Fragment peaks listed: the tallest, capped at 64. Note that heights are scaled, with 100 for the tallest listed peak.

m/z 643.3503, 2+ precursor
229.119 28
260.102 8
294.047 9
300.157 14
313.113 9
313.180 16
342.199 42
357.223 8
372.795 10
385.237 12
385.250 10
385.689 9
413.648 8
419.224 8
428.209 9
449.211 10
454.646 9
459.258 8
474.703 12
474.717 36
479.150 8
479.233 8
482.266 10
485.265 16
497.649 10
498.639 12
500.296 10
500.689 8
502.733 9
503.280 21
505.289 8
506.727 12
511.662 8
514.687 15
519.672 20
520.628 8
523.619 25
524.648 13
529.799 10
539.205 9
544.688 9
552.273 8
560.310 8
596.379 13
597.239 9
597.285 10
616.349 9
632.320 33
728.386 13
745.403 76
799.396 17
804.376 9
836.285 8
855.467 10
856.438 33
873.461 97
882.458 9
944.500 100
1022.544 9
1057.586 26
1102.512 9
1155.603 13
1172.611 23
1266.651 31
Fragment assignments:
229.119	b2
342.199	b3
428.209	internal DIAQ
485.265	y4-18
503.280	y4
632.320	y5
728.386	y6-17
745.403	y6
856.438	y7-17
873.461	y7
944.500	y8
1057.586	y9
1172.611	y10
Candidate peptides:
1) LDIAQLEENLK - 99%
Molecular formula: C56H96N14O20
Precursor error: -5.0 ppm
Explained intensity: 47%
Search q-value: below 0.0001

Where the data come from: Taxon: Bos taurus. Digestion of the proteins employed trypsin. Acquisition instrument: timsTOF.